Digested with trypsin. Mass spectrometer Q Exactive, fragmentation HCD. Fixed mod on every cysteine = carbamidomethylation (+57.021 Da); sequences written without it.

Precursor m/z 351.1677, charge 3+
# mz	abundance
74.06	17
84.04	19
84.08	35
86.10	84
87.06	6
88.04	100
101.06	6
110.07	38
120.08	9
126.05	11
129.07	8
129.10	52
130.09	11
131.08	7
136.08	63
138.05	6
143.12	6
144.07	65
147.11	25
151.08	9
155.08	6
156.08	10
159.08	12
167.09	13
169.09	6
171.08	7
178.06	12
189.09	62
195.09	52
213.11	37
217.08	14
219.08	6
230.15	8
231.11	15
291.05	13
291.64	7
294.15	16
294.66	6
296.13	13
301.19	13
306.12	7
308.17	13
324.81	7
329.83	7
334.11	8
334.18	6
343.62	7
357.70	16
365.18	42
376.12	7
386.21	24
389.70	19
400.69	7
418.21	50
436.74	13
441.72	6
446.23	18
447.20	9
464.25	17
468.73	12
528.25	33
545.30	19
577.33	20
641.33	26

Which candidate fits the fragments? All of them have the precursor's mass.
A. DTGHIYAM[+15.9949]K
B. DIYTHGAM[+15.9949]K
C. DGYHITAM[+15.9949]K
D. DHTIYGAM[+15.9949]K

A fits best. The number of matched b and y ions is 10 for A, 5 for B, 5 for C and 5 for D.

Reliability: almost certain
Identified fragments: y1++ 74.06 | imm(K-NH3) 84.08 | imm(L/I) 86.10 | a1+ 88.04 | imm(H) 110.07 | y1-H2O+ 129.10 | y1-NH3+ 130.09 | internal TG-CO 131.08 | imm(Y) 136.08 | y1+ 147.11 | internal TG 159.08 | internal GH-CO 167.09 | a2+ 189.09 | internal GH 195.09 | b2+ 217.08 | internal AM[+15.9949] 219.08 | y2-CH4SO+ 230.15 | y2+ 294.15 | internal TGH 296.13 | y3-CH4SO+ 301.19 | internal GHI 308.17 | y6-CH4SO++ 357.70 | y3+ 365.18 | y7-CH4SO++ 386.21 | y6++ 389.70 | y7++ 418.21 | y8-CH4SO++ 436.74 | y4-CH4SO+ 464.25 | y8++ 468.73 | y4+ 528.25 | y5-CH4SO+ 577.33 | y5+ 641.33